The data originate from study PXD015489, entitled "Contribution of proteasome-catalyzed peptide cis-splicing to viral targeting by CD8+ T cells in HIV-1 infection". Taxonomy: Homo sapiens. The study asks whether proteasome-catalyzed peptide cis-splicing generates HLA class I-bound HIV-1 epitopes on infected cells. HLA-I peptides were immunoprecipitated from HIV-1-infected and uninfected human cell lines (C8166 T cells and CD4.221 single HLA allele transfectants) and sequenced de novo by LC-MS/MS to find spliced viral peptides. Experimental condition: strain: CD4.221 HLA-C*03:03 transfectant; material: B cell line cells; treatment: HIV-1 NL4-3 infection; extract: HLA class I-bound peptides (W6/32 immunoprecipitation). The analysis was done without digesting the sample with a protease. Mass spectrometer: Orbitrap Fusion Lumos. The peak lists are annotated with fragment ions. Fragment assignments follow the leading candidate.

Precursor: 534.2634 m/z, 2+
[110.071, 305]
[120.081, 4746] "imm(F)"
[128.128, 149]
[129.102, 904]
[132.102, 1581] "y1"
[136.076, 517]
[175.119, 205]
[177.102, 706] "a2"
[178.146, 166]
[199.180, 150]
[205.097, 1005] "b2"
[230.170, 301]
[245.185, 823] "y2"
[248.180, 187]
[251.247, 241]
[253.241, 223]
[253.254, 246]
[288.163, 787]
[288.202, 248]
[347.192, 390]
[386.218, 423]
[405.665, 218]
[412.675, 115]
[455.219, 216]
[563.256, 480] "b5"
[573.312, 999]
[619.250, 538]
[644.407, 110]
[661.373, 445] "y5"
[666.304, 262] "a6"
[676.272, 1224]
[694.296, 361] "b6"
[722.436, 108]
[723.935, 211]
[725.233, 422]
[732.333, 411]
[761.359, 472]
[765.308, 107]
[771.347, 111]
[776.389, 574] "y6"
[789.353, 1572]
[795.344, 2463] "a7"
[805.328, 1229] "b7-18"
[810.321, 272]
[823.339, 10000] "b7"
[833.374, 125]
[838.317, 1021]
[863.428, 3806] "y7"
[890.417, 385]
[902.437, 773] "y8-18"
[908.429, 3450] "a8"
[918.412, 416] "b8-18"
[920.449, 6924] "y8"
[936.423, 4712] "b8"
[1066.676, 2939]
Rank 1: FGSDRMELL, 99%
Formula: C46H74N12O15S | Precursor error: +0.5 ppm | Explained intensity: 72% | Backbone bonds with an ion: 8 of 8 | Protein match: Glutathione S-transferase kappa 1 (GSTK1, Q9Y2Q3) | Protein positions: 198-206 | Measured neutral mass: 1066.512 Da